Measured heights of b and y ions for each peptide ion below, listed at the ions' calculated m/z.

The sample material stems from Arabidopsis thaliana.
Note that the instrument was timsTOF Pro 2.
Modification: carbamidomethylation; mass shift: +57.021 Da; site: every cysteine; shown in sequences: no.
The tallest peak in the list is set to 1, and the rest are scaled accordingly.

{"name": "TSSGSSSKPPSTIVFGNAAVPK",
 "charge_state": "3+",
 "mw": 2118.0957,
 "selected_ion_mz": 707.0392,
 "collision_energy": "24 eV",
 "mz": [819.38, 658.84, 552.76, 609.30, 656.37, 966.02, 343.23, 803.44, 599.35, 902.51],
 "intensity": [1.00, 0.88, 0.68, 0.67, 0.52, 0.41, 0.38, 0.38, 0.34, 0.31],
 "assignment": ["b9", "b14^2+", "b12^2+", "b13^2+", "y7", "y20^2+", "y3", "y8", "y6", "y9"]}

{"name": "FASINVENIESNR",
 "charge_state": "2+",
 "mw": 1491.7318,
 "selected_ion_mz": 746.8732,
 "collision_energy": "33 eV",
 "mz": [732.36, 505.24, 1274.63, 533.27, 1074.52],
 "intensity": [1.00, 0.95, 0.93, 0.74, 0.48],
 "assignment": ["y6", "y4", "y11", "b5", "y9"]}

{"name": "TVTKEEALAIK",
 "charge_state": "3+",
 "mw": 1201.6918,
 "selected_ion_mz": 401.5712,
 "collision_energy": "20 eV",
 "mz": [551.33, 451.27, 302.17, 331.23, 501.80, 644.40, 472.26, 773.44, 444.32, 515.36],
 "intensity": [1.00, 0.91, 0.91, 0.85, 0.82, 0.81, 0.79, 0.56, 0.51, 0.42],
 "assignment": ["y10^2+", "y8^2+", "b3", "y3", "y9^2+", "y6", "b9^2+", "y7", "y4", "y5"]}

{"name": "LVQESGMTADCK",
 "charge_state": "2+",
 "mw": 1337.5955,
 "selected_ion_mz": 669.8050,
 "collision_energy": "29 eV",
 "mz": [782.32, 725.30, 594.26, 493.21, 869.35, 470.26, 1126.45, 998.39],
 "intensity": [1.00, 0.58, 0.55, 0.49, 0.49, 0.46, 0.26, 0.14],
 "assignment": ["y7", "y6", "y5", "y4", "y8", "b4", "y10", "y9"]}

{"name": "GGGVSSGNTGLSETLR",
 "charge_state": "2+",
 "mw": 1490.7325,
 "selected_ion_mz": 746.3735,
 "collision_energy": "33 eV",
 "mz": [518.29, 288.20, 775.43, 389.25, 1221.61, 605.33, 1134.57, 358.17, 990.52, 876.48, 887.42, 1047.54, 974.45],
 "intensity": [1.00, 0.91, 0.85, 0.84, 0.81, 0.60, 0.49, 0.45, 0.45, 0.41, 0.30, 0.24, 0.20],
 "assignment": ["y4", "y2", "y7", "y3", "y12", "y5", "y11", "b5", "y9", "y8", "b11", "y10", "b12"]}

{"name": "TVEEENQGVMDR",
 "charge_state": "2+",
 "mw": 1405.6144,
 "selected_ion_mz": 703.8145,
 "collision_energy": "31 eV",
 "mz": [577.28, 705.33, 1077.46, 588.25, 1206.51, 421.19, 819.38, 830.35],
 "intensity": [1.00, 0.93, 0.80, 0.75, 0.72, 0.56, 0.43, 0.35],
 "assignment": ["y5", "y6", "y9", "b5", "y10", "y3", "y7", "b7"]}

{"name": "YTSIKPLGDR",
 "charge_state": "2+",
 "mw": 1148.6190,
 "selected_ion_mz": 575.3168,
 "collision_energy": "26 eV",
 "mz": [557.30, 975.51, 798.48, 885.52, 685.40, 803.47, 593.33],
 "intensity": [1.00, 1.00, 0.57, 0.56, 0.55, 0.41, 0.18],
 "assignment": ["y5", "b9", "y7", "y8", "y6", "b7", "b5"]}

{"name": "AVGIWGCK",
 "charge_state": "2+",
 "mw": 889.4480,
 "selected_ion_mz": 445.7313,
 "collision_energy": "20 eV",
 "mz": [720.35, 550.24, 364.16, 663.33, 307.14, 527.30],
 "intensity": [1.00, 0.45, 0.45, 0.32, 0.30, 0.24],
 "assignment": ["y6", "y4", "y3", "y5", "y2", "b5"]}

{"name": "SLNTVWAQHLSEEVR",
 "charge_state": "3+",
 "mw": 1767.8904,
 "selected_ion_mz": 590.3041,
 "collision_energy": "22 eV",
 "mz": [627.81, 366.70, 748.36, 499.26, 315.17, 701.36, 784.89, 619.30, 677.35, 575.80, 727.87, 732.39, 1068.54, 403.23, 619.32, 997.51, 1254.62],
 "intensity": [1.00, 0.80, 0.78, 0.77, 0.61, 0.55, 0.55, 0.47, 0.47, 0.43, 0.40, 0.39, 0.31, 0.29, 0.26, 0.25, 0.17],
 "assignment": ["y10^2+", "y6^2+", "b13^2+", "y8^2+", "b3", "b6", "y13^2+", "y5", "y11^2+", "b10^2+", "y12^2+", "y6", "y9", "y3", "b11^2+", "y8", "y10"]}

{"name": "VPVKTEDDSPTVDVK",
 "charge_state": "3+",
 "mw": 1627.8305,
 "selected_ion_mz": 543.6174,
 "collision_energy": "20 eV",
 "mz": [716.86, 361.21, 765.39, 692.34, 424.29, 769.41, 975.46, 329.69, 1333.65, 658.38, 667.33, 745.41, 884.44, 561.32],
 "intensity": [1.00, 0.94, 0.93, 0.71, 0.67, 0.60, 0.57, 0.54, 0.53, 0.52, 0.39, 0.36, 0.34, 0.07],
 "assignment": ["y13^2+", "y3", "y14^2+", "b13^2+", "b4", "b7", "y9", "y6^2+", "y12", "y6", "y12^2+", "y7", "b8", "y5"]}

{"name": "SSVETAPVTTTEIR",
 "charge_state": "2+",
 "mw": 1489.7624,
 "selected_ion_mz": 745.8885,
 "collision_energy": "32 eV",
 "mz": [916.51, 504.23, 403.18, 575.27, 872.44, 987.55, 619.34, 1088.59, 1217.64],
 "intensity": [1.00, 0.77, 0.58, 0.56, 0.42, 0.38, 0.32, 0.27, 0.24],
 "assignment": ["y8", "b5", "b4", "b6", "b9", "y9", "y5", "y10", "y11"]}